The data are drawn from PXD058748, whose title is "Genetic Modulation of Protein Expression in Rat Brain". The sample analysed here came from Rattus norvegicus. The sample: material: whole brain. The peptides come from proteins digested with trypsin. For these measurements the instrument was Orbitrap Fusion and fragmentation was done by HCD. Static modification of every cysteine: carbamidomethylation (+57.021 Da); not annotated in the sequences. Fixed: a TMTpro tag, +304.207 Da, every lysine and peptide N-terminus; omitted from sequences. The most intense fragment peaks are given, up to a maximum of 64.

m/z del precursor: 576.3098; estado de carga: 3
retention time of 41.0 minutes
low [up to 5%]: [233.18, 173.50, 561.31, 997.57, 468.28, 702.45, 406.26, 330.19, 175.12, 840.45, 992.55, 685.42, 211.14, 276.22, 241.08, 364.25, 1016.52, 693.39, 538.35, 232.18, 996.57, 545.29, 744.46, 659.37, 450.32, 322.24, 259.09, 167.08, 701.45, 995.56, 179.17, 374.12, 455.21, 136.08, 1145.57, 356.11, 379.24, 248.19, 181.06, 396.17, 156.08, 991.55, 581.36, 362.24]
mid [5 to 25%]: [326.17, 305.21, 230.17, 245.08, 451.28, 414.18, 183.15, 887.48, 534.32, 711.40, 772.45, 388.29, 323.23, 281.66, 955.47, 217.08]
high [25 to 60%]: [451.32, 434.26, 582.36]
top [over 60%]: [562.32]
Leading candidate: EQPLDEEMK
Estimated probability: 0.99
Competing matches: none
PTMs: only the fixed ones
Calculated mass: 1725.9104 Da
Mass error: -1.7 ppm
Backbone bonds with an ion: 8 of 8
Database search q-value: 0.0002
Source protein: Sodium/potassium-transporting ATPase subunit alpha-3 (Atp1a3, P06687)
Position in protein: 517-525
Precursor neutral mass: 1725.908 Da
What each peak is: 562.32 [b2] | 451.32 [y1] | 434.26 [b1] | 582.36 [y2] | 326.17 [internal PLD] | 305.21 [intact tag] | 245.08 [internal DE] | 183.15 [internal PL-28] | 887.48 [b5] | 534.32 [a2] | 711.40 [y3] | 772.45 [b4] | 955.47 [y5] | 217.08 [internal DE-28] | 406.26 [a1] | 840.45 [y4] | 211.14 [internal PL] | 241.08 [internal EE-18] | 1016.52 [b6] | 693.39 [y3-18] | 545.29 [b2-17] | 744.46 [a4] | 659.37 [b3] | 259.09 [internal EE] | 374.12 [internal DEE] | 455.21 [internal PLDE] | 1145.57 [b7] | 356.11 [internal DEE-18]